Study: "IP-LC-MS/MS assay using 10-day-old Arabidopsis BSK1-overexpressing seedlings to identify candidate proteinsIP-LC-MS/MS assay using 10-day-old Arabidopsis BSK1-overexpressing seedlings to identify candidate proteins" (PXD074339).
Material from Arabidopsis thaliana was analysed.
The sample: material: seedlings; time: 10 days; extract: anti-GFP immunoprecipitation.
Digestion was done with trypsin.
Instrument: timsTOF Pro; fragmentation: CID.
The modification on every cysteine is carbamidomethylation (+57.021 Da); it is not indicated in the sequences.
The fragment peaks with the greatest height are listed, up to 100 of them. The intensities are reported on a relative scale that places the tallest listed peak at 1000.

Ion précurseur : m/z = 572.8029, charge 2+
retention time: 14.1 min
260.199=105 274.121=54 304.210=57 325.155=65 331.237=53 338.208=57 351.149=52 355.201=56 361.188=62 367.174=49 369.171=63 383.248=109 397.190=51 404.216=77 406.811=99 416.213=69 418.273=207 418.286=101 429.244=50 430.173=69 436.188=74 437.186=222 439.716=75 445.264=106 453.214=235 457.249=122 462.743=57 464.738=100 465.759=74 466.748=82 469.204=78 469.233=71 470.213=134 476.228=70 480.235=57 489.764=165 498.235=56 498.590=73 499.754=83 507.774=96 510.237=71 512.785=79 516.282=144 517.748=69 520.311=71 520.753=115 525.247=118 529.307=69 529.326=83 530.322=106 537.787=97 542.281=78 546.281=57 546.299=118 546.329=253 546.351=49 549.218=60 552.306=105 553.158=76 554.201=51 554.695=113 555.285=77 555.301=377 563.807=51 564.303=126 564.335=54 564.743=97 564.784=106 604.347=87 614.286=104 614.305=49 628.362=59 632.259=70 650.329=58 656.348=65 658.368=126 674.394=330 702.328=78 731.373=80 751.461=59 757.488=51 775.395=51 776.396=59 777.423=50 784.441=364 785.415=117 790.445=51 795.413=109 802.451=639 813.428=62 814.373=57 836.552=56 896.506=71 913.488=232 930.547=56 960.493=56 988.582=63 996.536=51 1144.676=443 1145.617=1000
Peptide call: [Acetyl]-ATQQQQSAIK
How sure: near certain, 99%
PTMs: acetylation on the N-terminus
Elemental formula: C47H81N15O18
Monoisotopic mass: 1143.5884 Da
Mass error: +2.5 ppm
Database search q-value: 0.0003
Order not shown by the fragments: I9-K10
Assigned peaks: 260.20 -> y(2), 331.24 -> y(3), 418.27 -> y(4), 546.33 -> y(5), 674.39 -> y(6), 802.45 -> y(7), 465.76 -> y(8) 2+, 516.28 -> y(9) 2+, 814.37 -> b(7), 529.31 -> y(5)-NH3, 784.44 -> y(7)-H2O, 785.42 -> y(7)-NH3, 913.49 -> y(8)-NH3, 457.25 -> y(8)-NH3 2+, 507.77 -> y(9)-NH3 2+, 325.16 -> b(3)-H2O, 453.21 -> b(4)-H2O, 563.81 -> precursor-H2O 2+, 564.30 -> precursor-NH3 2+